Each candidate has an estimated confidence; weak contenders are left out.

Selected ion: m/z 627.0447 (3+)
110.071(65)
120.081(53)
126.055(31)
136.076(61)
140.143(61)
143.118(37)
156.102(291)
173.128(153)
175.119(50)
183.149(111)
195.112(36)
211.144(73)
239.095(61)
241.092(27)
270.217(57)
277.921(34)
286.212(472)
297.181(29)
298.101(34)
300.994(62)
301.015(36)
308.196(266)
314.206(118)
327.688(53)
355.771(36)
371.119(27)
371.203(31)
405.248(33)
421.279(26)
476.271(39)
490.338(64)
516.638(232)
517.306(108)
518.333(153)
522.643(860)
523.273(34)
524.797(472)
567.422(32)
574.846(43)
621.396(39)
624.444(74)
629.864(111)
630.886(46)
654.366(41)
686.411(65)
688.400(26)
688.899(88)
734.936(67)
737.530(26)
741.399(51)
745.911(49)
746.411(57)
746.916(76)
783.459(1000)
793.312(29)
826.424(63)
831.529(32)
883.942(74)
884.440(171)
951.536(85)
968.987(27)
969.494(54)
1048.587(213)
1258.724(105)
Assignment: K[Lactyl]LPPLPLPPLSHTLQR, high, 90%
Formula: C88H147N23O22; Calculated mass: 1878.1091 Da; Precursor mass error: +1.7 ppm; Intensity explained: 70%; Residues whose order the peaks leave open: K1-L2, P6-L7, P9-L10, T13-Q15
Explained peaks:
y14(2+)	783.459
y14(3+)	522.643
y9(2+)	524.797
a2	286.212
internal-LPP	308.196
y9	1048.587
a1	173.128
internal-PPLPL	518.333
b2	314.206
y11(2+)	629.864
internal-LP-28	183.149
y4	517.306
y11	1258.724
y8	951.536
internal-LP	211.144
y13(2+)	734.936
immonium H	110.071
y12(2+)	686.411
y5(2+)	327.688
y6	741.399
y1	175.119
y5	654.366
b5	621.396
y8(2+)	476.271
internal-PP	195.112
internal-PPLP	405.248
b7	831.529
y6(2+)	371.203
b2-17	297.181
internal-LPPL	421.279

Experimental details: The specimen is from Frankliniella sp. BIOUG14947-G11. Experimental condition: material: whole insect; extract: anti-lactyllysine immunoaffinity enrichment. The digesting enzyme was trypsin. Fragment spectra were generated by HCD and measured on Q Exactive HF.